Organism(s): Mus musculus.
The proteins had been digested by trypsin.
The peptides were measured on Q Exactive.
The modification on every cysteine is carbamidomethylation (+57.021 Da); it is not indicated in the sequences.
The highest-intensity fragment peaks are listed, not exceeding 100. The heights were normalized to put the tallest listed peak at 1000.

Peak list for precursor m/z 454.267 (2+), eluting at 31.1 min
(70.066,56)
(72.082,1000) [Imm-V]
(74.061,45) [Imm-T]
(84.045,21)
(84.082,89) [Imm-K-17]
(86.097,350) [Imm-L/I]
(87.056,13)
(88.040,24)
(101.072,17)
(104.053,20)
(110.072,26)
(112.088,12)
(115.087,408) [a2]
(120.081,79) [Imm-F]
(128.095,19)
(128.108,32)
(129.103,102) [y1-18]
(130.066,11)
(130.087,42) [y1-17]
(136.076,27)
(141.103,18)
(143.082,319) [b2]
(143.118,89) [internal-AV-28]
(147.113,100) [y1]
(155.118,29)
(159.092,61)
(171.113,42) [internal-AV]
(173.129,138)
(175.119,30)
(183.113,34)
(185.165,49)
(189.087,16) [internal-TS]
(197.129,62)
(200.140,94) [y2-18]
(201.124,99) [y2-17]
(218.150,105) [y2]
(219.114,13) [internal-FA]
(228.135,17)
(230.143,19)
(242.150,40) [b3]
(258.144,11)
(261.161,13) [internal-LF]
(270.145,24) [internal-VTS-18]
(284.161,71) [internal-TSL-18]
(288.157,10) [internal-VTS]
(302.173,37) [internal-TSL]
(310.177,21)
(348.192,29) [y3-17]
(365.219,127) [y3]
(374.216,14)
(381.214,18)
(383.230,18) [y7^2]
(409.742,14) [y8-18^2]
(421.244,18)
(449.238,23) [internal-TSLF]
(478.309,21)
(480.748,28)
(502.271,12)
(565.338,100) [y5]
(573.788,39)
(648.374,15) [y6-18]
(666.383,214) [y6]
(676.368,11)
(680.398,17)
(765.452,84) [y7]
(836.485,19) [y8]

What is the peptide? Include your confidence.
AAVTSLFAK
Confidence: 99%